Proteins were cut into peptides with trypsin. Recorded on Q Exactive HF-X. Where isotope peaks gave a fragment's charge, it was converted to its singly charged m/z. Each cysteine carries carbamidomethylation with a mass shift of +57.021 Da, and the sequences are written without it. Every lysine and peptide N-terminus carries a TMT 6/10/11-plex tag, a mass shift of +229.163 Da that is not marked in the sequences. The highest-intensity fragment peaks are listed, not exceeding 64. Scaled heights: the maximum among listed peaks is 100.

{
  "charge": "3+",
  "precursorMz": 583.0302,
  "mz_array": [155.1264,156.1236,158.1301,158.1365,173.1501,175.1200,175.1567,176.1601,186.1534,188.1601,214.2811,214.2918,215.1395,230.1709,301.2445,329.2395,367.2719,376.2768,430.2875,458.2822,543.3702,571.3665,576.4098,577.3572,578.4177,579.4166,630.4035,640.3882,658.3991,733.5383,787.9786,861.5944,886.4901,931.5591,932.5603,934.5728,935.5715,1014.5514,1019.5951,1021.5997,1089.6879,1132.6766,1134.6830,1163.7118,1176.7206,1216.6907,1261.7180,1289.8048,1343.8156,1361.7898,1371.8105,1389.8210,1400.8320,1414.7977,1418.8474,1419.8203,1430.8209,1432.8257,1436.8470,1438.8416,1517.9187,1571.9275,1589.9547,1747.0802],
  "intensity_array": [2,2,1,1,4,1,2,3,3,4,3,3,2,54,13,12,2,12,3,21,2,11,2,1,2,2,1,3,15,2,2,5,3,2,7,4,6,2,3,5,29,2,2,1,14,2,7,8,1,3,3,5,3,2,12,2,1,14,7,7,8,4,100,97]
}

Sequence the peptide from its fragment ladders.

The 3+ precursor at m/z 583.0302 corresponds to a neutral mass of 1746.069 Da.

y ions read from the C-terminal end; the starting point is water plus a proton (19.018):
y1 376.2768: +357.2590 = K(+229.16)
y2 733.5383: +357.2615 = K(+229.16)
y3 861.5944: +128.0561 = Q
y5 1089.6879: +228.0935 = maybe D + L/I, or E + V, or M + P, or N + N; order not shown
y6 1176.7206: +87.0327 = S
y7 1289.8048: +113.0842 = L/I
y8 1418.8474: +129.0426 = E
From the last y ion up to MH+: 328.23 = V with the terminal +229.16

b series read N-terminus first; origin at a proton (1.007):
b1 329.2395: +328.2322 = V with the terminal +229.16
b2 458.2822: +129.0427 = E
b3 571.3665: +113.0843 = L/I
b4 658.3991: +87.0326 = S
b6 886.4901: +228.0910 = maybe M + P, or N + N; order not shown
b7 1014.5514: +128.0613 = Q
b8 1371.8105: +357.2591 = K(+229.16)
Last b -> MH+ - H2O (whole peptide): 357.25 = K(+229.16)

Reading, N- to C-terminus: VELS(228.0910 Da)QKK (unresolved stretches are given as masses). Read L as L or I.

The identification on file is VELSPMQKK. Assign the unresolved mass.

- PM: calculated 228.093, observed 228.0910
Calculated mass 1746.068 Da; observed 1746.069 Da.

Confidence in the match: secure
Fragment matches: 230.1709 = tag ion | 301.2445 = a1 | 329.2395 = b1 | 367.2719 = y2^2 | 376.2768 = y1 | 430.2875 = a2 | 458.2822 = b2 | 543.3702 = a3 | 571.3665 = b3 | 577.3572 = precursor-17^3 | 630.4035 = a4 | 640.3882 = b4-18 | 658.3991 = b4 | 733.5383 = y2 | 861.5944 = y3 | 886.4901 = b6 | 1014.5514 = b7 | 1089.6879 = y5 | 1176.7206 = y6 | 1289.8048 = y7 | 1343.8156 = a8 | 1371.8105 = b8 | 1400.8320 = y8-18 | 1418.8474 = y8 | 1747.0802 = precursor